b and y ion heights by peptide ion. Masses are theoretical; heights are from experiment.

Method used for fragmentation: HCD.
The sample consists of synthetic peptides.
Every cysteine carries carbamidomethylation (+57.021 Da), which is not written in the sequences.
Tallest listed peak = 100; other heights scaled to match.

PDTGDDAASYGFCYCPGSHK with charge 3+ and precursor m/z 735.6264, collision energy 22
147.113 4 y(1)
213.087 22 b(2)
486.183 7 b(5)
504.705 19 y(8)^2
525.278 39 y(5)
578.239 21 y(9)^2
606.750 19 y(10)^2
685.309 22 y(6)
688.282 21 y(11)^2
731.798 19 y(12)^2
743.284 21 b(8)
830.316 21 b(9)
848.372 28 y(7)
860.348 23 y(15)^2
946.372 29 y(17)^2
996.896 100 y(18)^2
1008.403 32 y(8)
1050.401 10 b(11)
1054.410 35 y(19)^2
1197.469 19 b(12)
1212.492 31 y(10)

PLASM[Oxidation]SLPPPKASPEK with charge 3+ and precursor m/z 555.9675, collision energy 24
147.113 15 y(1)
211.144 42 b(2)
282.181 16 b(3)
369.213 3 b(4)
373.208 3 y(3)
378.716 2 y(7)^2
427.243 10 y(8)^2
460.240 2 y(4)
475.769 100 y(9)^2
516.249 4 b(5)
531.277 3 y(5)
532.311 4 y(10)^2
575.827 7 y(11)^2
603.281 34 b(6)
647.347 1 b(13)^2
649.345 6 y(12)^2
659.372 2 y(6)
692.861 23 y(13)^2
695.874 1 b(14)^2
716.365 30 b(7)
728.379 98 y(14)^2
756.425 17 y(7)
760.395 9 b(15)^2
784.921 22 y(15)^2
813.417 3 b(8)
853.478 25 y(8)
950.531 73 y(9)
1150.647 2 y(11)

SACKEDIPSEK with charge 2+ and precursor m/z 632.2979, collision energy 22
147.113 18 y(1)
159.076 6 b(2)
276.155 6 y(2)
319.107 21 b(3)
363.187 6 y(3)
447.202 9 b(4)
460.240 100 y(4)
473.248 4 y(8)^2
553.263 99 y(9)^2
559.245 3 b(10)^2
573.324 78 y(5)
576.245 10 b(5)
588.782 13 y(10)^2
688.351 16 y(6)
691.272 75 b(6)
804.356 74 b(7)
817.394 32 y(7)
901.408 3 b(8)
945.489 19 y(8)
988.440 3 b(9)
1105.519 6 y(9)
1117.483 13 b(10)

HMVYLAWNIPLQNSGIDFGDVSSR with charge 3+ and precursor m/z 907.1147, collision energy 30
175.119 9 y(1)
262.151 4 y(2)
269.107 18 b(2)
349.183 20 y(3)
368.175 21 b(3)
448.251 39 y(4)
451.223 4 b(7)^2
508.245 4 b(8)^2
531.238 19 b(4)
563.278 7 y(5)
564.787 9 b(9)^2
620.300 30 y(6)
644.323 35 b(5)
691.321 4 y(13)^2
715.360 100 b(6)
767.368 60 y(7)
796.389 50 y(15)^2
852.931 7 y(16)^2
882.395 68 y(8)
901.439 42 b(7)
995.479 15 y(9)
1015.482 86 b(8)
1052.501 49 y(10)
1128.566 72 b(9)
1139.533 42 y(11)
1253.576 45 y(12)
1338.703 4 b(11)
1381.634 13 y(13)
1494.718 7 y(14)
1591.771 43 y(15)

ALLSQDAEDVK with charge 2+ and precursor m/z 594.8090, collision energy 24
147.113 20 y(1)
185.128 94 b(2)
246.181 17 y(2)
298.213 36 b(3)
361.208 8 y(3)
385.245 11 b(4)
402.690 8 y(7)^2
446.206 6 y(8)^2
490.251 5 y(4)
502.748 88 y(9)^2
513.303 5 b(5)
559.290 14 y(10)^2
561.288 14 y(5)
628.330 5 b(6)
676.315 29 y(6)
804.373 23 y(7)
891.405 100 y(8)
943.437 6 b(9)
1004.490 57 y(9)